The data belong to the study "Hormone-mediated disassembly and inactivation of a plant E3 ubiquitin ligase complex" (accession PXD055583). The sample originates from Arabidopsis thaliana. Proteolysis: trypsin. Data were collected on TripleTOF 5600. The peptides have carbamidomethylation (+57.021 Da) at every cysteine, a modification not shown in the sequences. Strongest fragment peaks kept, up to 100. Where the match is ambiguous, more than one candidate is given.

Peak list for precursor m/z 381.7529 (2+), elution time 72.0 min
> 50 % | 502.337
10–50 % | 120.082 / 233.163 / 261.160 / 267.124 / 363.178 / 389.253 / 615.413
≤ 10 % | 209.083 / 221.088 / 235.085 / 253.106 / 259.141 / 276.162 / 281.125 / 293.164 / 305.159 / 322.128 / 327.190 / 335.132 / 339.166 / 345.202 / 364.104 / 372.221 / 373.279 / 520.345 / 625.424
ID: FIKGGIK
Probability correct: 0.55
Matched peaks: 502.337: y_5, 615.413: y_6 +I, 261.160: b_2 +FI, 389.253: b_3 +K, 372.221: b_3-NH3, 233.163: a_2, 120.082: immonium F